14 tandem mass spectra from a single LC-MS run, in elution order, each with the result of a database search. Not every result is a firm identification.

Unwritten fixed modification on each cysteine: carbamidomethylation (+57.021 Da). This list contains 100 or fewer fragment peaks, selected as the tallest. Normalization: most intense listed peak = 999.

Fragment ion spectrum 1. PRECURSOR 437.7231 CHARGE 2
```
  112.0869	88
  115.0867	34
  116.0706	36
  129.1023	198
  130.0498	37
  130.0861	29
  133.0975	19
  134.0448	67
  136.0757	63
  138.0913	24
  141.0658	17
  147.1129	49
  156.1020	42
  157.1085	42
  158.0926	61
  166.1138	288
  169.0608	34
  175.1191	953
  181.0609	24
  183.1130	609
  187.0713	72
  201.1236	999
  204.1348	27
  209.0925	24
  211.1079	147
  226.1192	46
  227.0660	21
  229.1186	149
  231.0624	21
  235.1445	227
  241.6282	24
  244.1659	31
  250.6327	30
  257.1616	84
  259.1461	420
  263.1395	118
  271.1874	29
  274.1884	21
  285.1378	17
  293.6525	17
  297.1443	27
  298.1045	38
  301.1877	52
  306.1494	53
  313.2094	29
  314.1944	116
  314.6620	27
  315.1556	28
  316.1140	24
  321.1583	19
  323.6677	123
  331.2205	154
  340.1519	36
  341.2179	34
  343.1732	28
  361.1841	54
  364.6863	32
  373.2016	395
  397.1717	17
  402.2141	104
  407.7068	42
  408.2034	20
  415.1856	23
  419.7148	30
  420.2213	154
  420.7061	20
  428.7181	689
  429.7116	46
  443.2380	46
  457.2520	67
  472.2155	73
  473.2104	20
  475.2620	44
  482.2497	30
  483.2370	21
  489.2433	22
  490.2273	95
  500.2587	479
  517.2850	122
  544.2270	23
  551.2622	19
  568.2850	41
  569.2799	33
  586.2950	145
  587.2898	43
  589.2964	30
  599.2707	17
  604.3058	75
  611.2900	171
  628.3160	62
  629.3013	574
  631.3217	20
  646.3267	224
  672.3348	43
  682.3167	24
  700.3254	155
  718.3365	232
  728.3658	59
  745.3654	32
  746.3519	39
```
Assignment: EVEGERR
Reliability: confident, 99%
Identified fragments: 201.1236: a2 | 175.1191: y1 | 428.7181: p-H2O(2+) | 629.3013: y5-NH3 | 500.2587: y4-NH3 | 259.1461: y4(2+) | 373.2016: y6(2+) | 646.3267: y5 | 700.3254: b6 | 331.2205: y2 | 229.1186: b2 | 211.1079: b2-H2O | 323.6677: y5(2+) | 517.2850: y4 | 314.1944: y2-NH3 | 112.0869: immonium R-NH3 | 472.2155: int EGER | 187.0713: int EG | 628.3160: y5-H2O | 158.0926: y1-NH3 | 728.3658: y6-NH3 | 443.2380: y3-NH3 | 672.3348: a6 | 157.1085: y1-H2O | 298.1045: int EGE-H2O | 340.1519: b3-H2O | 169.0608: int EG-H2O | 364.6863: y6-NH3(2+) | 250.6327: y4-NH3(2+) | 313.2094: y2-H2O | 315.1556: y5-NH3(2+) | 343.1732: int GER | 314.6620: y5-H2O(2+) | 682.3167: b6-H2O | 316.1140: int EGE | 415.1856: b4 | 544.2270: b5 | 397.1717: b4-H2O

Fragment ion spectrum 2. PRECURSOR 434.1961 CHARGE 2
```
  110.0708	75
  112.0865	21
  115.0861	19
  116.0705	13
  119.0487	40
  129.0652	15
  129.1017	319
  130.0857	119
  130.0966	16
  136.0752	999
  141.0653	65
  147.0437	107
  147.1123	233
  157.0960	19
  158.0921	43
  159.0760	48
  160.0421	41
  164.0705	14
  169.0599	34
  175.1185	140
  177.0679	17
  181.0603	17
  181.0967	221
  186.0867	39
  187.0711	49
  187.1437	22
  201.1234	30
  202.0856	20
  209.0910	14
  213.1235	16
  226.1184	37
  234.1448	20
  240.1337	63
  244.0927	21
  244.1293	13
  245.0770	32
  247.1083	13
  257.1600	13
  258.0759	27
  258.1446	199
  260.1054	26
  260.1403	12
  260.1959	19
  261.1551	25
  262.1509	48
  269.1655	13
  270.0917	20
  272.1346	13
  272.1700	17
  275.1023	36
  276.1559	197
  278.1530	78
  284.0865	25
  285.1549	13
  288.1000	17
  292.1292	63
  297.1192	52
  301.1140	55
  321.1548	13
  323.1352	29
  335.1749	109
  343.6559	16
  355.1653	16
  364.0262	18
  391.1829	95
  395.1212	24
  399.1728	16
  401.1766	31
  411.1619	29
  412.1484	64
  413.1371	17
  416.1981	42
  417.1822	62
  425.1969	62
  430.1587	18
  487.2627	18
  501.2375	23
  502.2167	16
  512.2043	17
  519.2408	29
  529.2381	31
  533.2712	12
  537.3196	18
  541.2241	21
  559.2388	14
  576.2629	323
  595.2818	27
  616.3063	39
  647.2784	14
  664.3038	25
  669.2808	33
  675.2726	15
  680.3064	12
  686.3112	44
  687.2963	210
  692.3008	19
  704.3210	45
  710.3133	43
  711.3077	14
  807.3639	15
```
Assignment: YQGQDEK
Reliability: confident, 99%
Identified fragments: 136.0752: immonium Y | 576.2629: y5 | 129.1017: y1-H2O | 147.1123: y1 | 687.2963: y6-NH3 | 258.1446: y2-H2O | 276.1559: y2 | 130.0857: y1-NH3 | 391.1829: y3 | 292.1292: b2 | 301.1140: int GQD | 704.3210: y6 | 686.3112: y6-H2O | 158.0921: int QG-CO | 186.0867: int QG | 275.1023: b2-NH3 | 245.0770: int DE | 519.2408: y4 | 244.0927: int QD | 430.1587: int GQDE | 502.2167: y4-NH3 | 343.6559: y6-H2O(2+) | 559.2388: y5-NH3 | 321.1548: a3

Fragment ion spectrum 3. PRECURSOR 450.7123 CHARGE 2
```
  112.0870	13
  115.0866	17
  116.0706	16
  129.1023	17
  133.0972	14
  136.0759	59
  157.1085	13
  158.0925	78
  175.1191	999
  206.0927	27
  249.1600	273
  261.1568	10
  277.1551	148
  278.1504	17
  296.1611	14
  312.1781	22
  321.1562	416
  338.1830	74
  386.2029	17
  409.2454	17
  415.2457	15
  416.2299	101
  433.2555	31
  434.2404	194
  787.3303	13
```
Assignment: LSSADDHR
Reliability: probable, 90%
Identified fragments: 175.1191: y1 | 158.0925: y1-NH3 | 312.1781: y2 | 112.0870: immonium R-NH3 | 787.3303: y7 | 157.1085: y1-H2O

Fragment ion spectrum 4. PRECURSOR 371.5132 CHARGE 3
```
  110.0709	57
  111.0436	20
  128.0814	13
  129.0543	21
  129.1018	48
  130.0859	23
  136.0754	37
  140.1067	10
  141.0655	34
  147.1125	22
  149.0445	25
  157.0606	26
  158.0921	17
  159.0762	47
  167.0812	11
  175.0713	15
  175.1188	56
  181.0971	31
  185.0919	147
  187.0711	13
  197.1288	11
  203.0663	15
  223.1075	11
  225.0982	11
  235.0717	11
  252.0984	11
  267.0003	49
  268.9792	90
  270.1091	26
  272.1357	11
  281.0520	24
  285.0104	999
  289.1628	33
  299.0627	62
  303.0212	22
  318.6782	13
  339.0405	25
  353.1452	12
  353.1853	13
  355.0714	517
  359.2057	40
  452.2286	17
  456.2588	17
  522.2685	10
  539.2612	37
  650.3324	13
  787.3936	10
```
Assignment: TSHHQYPSR
Reliability: probable, 90%
Identified fragments: 110.0709: immonium H | 175.1188: y1 | 359.2057: y3 | 136.0754: immonium Y | 158.0921: y1-NH3 | 650.3324: y5 | 787.3936: y6 | 522.2685: y4

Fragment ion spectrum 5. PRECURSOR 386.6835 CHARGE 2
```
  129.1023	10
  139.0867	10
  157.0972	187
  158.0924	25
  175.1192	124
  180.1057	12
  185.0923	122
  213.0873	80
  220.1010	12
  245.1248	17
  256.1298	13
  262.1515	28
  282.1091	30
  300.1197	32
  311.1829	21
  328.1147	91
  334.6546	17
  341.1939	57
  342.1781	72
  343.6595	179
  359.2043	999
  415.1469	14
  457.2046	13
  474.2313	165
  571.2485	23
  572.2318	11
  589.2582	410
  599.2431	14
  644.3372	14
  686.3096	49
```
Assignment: [+42.0106]-AAGGDSPR
Reliability: likely, 70%
Identified fragments: 359.2043: y3 | 157.0972: a2 | 474.2313: y4 | 175.1192: y1 | 185.0923: b2 | 342.1781: y3-NH3 | 341.1939: y3-H2O | 158.0924: y1-NH3 | 571.2485: y6-NH3 | 457.2046: y4-NH3
Probable second peptide in the scan: SPDDPSR (2+), giving 262.1515: y2 | 300.1197: b3 | 415.1469: b4 | 589.2582: y5 | 686.3096: y6

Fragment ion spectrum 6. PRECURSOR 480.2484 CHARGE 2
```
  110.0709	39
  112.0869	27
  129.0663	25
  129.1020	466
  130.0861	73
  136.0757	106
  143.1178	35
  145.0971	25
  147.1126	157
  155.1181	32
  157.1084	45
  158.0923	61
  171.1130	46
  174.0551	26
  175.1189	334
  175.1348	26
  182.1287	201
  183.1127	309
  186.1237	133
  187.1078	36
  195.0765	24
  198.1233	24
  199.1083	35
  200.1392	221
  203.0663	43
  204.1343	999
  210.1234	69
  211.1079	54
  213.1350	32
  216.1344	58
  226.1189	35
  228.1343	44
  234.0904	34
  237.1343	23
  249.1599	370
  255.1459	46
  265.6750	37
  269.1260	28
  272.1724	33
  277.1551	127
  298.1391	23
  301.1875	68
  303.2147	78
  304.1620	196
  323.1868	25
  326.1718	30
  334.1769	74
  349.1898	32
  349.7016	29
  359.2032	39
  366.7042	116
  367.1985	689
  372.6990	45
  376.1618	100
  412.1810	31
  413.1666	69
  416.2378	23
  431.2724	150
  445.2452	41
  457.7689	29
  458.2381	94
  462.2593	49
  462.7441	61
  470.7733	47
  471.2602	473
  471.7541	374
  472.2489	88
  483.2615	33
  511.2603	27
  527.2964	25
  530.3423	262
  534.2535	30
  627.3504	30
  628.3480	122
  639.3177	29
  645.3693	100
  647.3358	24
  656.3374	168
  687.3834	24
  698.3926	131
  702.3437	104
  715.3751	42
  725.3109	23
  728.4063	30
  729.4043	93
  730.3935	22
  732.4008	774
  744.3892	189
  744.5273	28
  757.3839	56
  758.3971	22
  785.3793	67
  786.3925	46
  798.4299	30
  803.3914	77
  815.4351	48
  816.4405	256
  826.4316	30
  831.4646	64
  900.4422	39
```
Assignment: RTPTAEER
Reliability: probable, 90%
Identified fragments: 175.1189: y1 | 304.1620: y2 | 656.3374: b6 | 702.3437: y6 | 803.3914: y7 | 785.3793: b7 | 158.0923: y1-NH3 | 757.3839: a7 | 255.1459: b5-H2O(2+) | 157.1084: y1-H2O | 112.0869: immonium R-NH3 | 527.2964: b5

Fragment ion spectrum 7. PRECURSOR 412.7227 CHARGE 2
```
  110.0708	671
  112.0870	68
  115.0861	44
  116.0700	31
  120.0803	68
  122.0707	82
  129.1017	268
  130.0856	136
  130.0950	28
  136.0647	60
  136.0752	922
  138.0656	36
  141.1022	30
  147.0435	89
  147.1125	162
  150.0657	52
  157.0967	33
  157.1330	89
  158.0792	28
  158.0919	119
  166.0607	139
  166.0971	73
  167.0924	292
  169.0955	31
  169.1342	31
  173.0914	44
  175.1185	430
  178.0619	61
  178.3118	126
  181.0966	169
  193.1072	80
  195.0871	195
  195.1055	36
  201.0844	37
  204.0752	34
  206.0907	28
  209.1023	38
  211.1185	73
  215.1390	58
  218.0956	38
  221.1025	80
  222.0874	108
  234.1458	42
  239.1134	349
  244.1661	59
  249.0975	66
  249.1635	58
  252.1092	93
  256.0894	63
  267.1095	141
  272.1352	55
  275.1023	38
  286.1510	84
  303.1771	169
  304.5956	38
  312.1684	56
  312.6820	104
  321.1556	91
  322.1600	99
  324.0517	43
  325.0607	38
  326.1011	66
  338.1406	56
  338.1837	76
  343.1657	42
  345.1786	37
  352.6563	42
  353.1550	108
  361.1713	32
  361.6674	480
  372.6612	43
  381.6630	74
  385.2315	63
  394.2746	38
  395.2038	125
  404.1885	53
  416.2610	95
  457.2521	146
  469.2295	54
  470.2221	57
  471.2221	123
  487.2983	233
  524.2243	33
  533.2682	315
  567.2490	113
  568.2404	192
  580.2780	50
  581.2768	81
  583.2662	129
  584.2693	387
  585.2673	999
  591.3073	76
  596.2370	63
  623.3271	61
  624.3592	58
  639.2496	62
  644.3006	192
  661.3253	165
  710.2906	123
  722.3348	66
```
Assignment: AEHALQR
Reliability: probable, 95%
Identified fragments: 110.0708: immonium H | 175.1185: y1 | 487.2983: y4 | 303.1771: y2 | 158.0919: y1-NH3 | 312.6820: y5(2+) | 416.2610: y3 | 286.1510: y2-NH3 | 112.0870: immonium R-NH3 | 624.3592: y5 | 173.0914: a2 | 201.0844: b2

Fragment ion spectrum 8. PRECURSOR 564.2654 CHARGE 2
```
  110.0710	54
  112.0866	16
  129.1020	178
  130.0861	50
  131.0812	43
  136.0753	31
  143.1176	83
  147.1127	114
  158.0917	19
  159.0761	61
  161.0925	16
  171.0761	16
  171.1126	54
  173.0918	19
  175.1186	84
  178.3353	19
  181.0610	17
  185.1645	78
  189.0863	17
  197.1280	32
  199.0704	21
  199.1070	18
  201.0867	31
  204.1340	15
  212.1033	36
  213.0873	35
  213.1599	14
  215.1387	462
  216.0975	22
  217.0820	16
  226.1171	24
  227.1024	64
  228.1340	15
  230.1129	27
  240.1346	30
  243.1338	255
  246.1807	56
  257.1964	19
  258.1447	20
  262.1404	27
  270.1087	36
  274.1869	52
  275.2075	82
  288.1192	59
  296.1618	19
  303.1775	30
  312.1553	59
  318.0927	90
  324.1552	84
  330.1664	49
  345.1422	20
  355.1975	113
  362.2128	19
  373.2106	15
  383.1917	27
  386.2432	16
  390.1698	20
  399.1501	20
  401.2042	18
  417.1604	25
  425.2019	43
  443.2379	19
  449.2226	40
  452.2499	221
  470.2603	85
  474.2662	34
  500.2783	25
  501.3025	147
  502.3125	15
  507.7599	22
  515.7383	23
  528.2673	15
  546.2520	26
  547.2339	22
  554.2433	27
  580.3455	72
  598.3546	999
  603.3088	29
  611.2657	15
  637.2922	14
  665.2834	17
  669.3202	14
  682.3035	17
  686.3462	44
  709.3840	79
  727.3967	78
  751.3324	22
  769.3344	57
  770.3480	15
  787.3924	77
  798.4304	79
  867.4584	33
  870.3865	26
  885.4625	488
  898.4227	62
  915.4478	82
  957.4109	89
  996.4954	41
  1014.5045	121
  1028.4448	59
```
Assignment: VASTSQEYDK
Reliability: probable, 90%
Identified fragments: 129.1020: y1-H2O | 147.1127: y1 | 957.4109: y8 | 143.1176: a2 | 1028.4448: y9 | 769.3344: y6 | 171.1126: b2 | 130.0861: y1-NH3 | 425.2019: y3 | 136.0753: immonium Y | 240.1346: b3-H2O | 554.2433: y4 | 262.1404: y2 | 870.3865: y7 | 751.3324: y6-H2O | 258.1447: b3 | 682.3035: y5 | 665.2834: y5-NH3

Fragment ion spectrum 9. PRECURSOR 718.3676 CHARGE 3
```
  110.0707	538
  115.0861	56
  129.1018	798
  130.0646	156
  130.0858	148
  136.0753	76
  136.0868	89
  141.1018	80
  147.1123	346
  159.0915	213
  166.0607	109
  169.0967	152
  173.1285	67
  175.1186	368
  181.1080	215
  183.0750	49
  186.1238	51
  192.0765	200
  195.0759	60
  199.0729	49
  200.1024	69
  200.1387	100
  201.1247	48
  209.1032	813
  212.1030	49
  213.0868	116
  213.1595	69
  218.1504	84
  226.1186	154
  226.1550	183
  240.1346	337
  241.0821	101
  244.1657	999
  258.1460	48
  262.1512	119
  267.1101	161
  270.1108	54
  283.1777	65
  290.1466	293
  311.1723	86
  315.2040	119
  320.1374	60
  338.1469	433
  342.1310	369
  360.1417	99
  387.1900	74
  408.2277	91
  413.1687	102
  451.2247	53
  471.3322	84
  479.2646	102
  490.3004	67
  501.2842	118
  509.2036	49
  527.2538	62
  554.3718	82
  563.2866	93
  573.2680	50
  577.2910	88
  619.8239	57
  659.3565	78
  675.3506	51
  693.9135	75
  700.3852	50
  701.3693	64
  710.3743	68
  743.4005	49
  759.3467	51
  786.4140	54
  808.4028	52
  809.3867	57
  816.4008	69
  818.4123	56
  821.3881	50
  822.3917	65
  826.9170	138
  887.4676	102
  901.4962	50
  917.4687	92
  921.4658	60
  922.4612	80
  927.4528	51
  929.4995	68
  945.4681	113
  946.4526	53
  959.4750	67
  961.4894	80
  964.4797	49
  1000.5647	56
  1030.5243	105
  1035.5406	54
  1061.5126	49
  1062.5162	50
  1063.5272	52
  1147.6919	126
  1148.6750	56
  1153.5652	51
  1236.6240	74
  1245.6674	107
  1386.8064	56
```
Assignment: AHELKEHNGHITGIDWAPK
Reliability: confident, 99%
Identified fragments: 244.1657: y2 | 209.1032: b2 | 129.1018: y1-H2O | 110.0707: immonium H | 338.1469: b3 | 147.1123: y1 | 181.1080: a2 | 159.0915: immonium W | 226.1550: y2-H2O | 226.1186: b4(2+) | 130.0858: y1-NH3 | 826.9170: b15(2+) | 315.2040: y3 | 501.2842: y4 | 887.4676: y8 | 387.1900: int TGID | 959.4750: b8 | 320.1374: b3-H2O | 1000.5647: y9 | 818.4123: b15-NH3(2+) | 786.4140: y7 | 451.2247: b4 | 946.4526: b17-H2O(2+) | 1153.5652: b10 | 675.3506: b12-H2O(2+) | 964.4797: y17-NH3(2+)

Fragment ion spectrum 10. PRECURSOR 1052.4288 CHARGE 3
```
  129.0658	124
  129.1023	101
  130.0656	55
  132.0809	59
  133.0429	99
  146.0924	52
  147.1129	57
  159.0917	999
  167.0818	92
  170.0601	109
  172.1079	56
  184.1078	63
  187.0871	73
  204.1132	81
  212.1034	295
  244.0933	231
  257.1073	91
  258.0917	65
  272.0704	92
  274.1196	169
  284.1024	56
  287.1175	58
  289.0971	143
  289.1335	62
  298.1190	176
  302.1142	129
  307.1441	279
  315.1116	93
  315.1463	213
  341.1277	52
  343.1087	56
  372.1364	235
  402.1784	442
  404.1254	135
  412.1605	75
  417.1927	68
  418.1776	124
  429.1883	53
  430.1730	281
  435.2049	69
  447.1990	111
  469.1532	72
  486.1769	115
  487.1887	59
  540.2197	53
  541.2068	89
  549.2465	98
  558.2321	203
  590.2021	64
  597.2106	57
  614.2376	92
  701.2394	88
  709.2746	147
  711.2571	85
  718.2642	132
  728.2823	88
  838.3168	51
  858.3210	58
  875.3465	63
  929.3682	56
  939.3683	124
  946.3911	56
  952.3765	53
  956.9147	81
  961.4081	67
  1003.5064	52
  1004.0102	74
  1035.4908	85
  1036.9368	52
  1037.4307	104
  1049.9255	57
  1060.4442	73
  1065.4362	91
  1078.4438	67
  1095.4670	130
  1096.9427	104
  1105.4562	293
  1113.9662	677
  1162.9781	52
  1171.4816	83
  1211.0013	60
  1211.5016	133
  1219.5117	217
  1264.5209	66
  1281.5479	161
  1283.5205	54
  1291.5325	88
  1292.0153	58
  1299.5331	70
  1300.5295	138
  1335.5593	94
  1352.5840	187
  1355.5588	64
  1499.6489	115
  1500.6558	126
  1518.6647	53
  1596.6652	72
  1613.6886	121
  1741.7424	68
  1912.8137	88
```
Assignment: AGDWQCPNPGCGNQNFAWRTECNQCK
Reliability: confident, 99%
Identified fragments: 159.0917: immonium W | 1113.9662: y18(2+) | 402.1784: a4 | 212.1034: int PN | 1105.4562: y18-NH3(2+) | 430.1730: b4 | 307.1441: y2 | 372.1364: int CPN | 244.0933: b3 | 1219.5117: y20(2+) | 315.1463: int WQ | 558.2321: b5 | 1352.5840: y10 | 274.1196: int DW-CO | 1281.5479: y9 | 709.2746: y5 | 289.0971: int QC | 404.1254: int ECN | 1211.5016: y20-NH3(2+) iso1 | 718.2642: b6 | 1095.4670: y8 | 302.1142: int DW | 1500.6558: y11 iso1 | 418.1776: y3-NH3 | 939.3683: y7 | 129.0658: b2 | 1613.6886: y12 | 1499.6489: y11 | 486.1769: int PGCGN | 1037.4307: y16(2+) iso1 | 129.1023: y1-H2O | 133.0429: immonium C(cam) | 549.2465: y4 | 1335.5593: y10-NH3 | 315.1116: int PGC | 614.2376: int PGCGNQ | 1065.4362: y17(2+) | 541.2068: b5-NH3 | 1912.8137: y15 | 701.2394: b6-NH3 | 956.9147: y15(2+) | 412.1605: b4-H2O | 1596.6652: y12-NH3 | 1299.5331: y21(2+) | 435.2049: y3 | 417.1927: y3-H2O | 1741.7424: y13 | 1078.4438: y8-NH3 | 1264.5209: y9-NH3 | 258.0917: int CP | 590.2021: int DWQC | 184.1078: int PN-CO | 289.1335: y2-H2O | 1211.0013: y20-NH3(2+) | 147.1129: y1 | 929.3682: b8 | 540.2197: b5-H2O | 1036.9368: y16(2+) | 838.3168: y6

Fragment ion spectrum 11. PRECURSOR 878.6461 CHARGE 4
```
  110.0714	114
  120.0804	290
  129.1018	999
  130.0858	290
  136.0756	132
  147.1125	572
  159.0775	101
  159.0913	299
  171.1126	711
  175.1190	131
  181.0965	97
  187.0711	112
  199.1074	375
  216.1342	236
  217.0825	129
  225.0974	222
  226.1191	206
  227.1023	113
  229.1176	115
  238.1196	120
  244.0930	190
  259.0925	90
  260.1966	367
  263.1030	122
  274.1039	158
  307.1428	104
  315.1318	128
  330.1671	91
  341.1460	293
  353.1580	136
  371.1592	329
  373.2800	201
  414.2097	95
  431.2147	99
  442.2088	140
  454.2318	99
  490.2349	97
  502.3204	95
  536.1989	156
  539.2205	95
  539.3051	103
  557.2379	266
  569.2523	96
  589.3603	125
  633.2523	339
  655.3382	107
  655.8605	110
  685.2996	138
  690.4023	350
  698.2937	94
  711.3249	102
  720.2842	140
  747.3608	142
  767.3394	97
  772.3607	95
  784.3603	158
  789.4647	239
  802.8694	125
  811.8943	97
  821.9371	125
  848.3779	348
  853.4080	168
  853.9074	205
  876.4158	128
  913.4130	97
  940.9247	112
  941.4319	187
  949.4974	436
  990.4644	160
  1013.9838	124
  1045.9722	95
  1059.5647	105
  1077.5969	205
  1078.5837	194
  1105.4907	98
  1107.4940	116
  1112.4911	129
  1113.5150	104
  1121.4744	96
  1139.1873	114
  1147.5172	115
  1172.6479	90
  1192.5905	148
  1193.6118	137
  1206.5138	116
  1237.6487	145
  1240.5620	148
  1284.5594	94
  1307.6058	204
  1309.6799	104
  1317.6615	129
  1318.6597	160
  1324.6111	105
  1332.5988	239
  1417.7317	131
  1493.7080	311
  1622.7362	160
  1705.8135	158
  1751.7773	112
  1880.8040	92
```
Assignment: PTGDFDSKPSWADQVEEEGEDDKCVTSELLK
Reliability: confident, 99%
Identified fragments: 129.1018: y1-H2O | 171.1126: a2 | 147.1125: y1 | 949.4974: y8 | 199.1074: b2 | 260.1966: y2 | 690.4023: y6 | 848.3779: b8 | 633.2523: b6 | 371.1592: b4 | 1493.7080: y13 | 159.0913: immonium W | 120.0804: immonium F | 130.0858: y1-NH3 | 557.2379: int PSWAD | 1332.5988: y23(2+) | 789.4647: y7 | 216.1342: int SK | 1077.5969: y9 | 373.2800: y3 | 244.0930: int DQ | 941.4319: y16(2+) iso1 | 1622.7362: y14 | 990.4644: y17(2+) | 274.1039: int TGD | 1240.5620: y21(2+) | 747.3608: y13(2+) | 442.2088: int PSWA | 720.2842: b7 | 217.0825: int SE | 315.1318: int ADQ | 876.4158: y15(2+) | 589.3603: y5 | 802.8694: y14-H2O(2+) | 263.1030: int DF | 238.1196: b3-H2O | 1147.5172: y20(2+) | 229.1176: int VE | 940.9247: y16(2+) | 187.0711: int AD | 1751.7773: y15 | 539.3051: y9(2+) | 159.0775: int TG | 431.2147: int TSEL | 181.0965: b2-H2O | 1045.9722: y18-NH3(2+) | 502.3204: y4 | 330.1671: int SEL | 259.0925: int EE

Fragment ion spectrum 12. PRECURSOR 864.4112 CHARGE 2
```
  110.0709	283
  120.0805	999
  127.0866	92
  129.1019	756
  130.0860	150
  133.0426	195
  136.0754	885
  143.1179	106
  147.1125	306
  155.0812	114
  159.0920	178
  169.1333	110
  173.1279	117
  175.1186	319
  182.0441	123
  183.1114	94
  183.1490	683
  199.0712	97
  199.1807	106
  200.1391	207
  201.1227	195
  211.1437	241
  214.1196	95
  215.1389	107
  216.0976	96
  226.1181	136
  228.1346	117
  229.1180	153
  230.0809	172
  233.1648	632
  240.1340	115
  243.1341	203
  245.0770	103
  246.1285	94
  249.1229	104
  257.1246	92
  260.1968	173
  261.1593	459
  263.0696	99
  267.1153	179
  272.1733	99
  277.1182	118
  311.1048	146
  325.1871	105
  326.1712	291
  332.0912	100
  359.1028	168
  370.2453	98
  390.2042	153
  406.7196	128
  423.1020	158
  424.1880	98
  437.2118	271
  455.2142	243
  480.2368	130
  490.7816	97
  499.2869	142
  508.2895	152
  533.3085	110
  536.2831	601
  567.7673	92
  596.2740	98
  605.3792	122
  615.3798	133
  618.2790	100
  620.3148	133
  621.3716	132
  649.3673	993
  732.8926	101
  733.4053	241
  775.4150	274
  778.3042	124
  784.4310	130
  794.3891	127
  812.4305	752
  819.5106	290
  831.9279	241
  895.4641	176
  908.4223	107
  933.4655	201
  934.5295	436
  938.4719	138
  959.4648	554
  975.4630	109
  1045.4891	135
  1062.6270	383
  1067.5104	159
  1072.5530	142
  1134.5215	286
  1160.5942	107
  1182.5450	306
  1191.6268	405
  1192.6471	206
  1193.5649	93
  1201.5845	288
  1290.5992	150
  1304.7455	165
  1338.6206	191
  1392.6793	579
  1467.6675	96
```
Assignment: FLEFGPENCTSWIK
Reliability: confident, 99%
Identified fragments: 120.0805: immonium F | 129.1019: y1-H2O | 233.1648: a2 | 261.1593: b2 | 147.1125: y1 | 1134.5215: y9 | 133.0426: immonium C(cam) | 1338.6206: y11 | 159.0920: immonium W | 260.1968: y2 | 390.2042: b3 | 130.0860: y1-NH3 | 794.3891: y6 | 533.3085: y4 | 908.4223: y7 | 596.2740: y10(2+) | 1467.6675: y12 | 567.7673: y9(2+)

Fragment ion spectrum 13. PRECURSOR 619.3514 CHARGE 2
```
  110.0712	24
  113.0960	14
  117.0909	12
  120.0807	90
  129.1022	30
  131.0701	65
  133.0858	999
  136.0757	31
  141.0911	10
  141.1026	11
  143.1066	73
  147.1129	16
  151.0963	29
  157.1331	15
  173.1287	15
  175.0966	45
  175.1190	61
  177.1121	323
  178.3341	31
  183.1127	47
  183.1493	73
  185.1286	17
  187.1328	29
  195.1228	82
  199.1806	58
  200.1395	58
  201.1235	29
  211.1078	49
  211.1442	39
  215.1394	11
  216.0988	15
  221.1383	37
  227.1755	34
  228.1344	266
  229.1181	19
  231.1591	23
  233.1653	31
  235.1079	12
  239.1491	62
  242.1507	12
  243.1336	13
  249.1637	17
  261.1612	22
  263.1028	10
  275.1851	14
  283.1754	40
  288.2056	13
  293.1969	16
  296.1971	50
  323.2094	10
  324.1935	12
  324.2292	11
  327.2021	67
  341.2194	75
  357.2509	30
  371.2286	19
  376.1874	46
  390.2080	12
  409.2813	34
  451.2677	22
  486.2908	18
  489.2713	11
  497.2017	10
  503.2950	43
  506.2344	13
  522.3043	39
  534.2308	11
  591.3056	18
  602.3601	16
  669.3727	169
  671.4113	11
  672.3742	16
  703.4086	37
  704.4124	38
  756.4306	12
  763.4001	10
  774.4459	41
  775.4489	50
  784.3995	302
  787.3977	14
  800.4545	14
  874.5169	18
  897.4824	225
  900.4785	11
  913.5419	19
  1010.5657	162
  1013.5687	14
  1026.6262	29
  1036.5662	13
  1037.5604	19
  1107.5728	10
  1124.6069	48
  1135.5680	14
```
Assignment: QVLDLYALFR
Reliability: possible, 60%
Alternative assignments: QVLLDYALFR [unlikely, 30%]
Identified fragments, assuming the first: 228.1344: b2 | 897.4824: y7 | 669.3727: y5 | 1010.5657: y8 | 120.0807: immonium F | 341.2194: b3 | 175.1190: y1 | 200.1395: a2 | 211.1078: b2-NH3 | 136.0757: immonium Y | 324.1935: b3-NH3 | 323.2094: b3-H2O

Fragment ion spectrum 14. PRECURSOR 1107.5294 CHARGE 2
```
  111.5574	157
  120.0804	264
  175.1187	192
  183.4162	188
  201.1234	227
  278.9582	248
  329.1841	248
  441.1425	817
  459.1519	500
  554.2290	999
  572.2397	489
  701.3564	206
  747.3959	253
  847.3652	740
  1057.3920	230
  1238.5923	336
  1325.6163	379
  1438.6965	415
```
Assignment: AVASM[+15.9949]VWKECFLQDPFNR
Reliability: possible, 60%
Identified fragments: 1438.6965: b12 | 1325.6163: b11 | 120.0804: immonium F | 329.1841: b4 | 175.1187: y1

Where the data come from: The sample was taken from Homo sapiens. Sample details: strain: HEK293T; material: cells; genotype: control vector; treatment: control (empty vector); extract: anti-Flag immunoprecipitation. Enzyme: trypsin. Acquisition details: instrument Orbitrap Fusion Lumos, fragmentation HCD.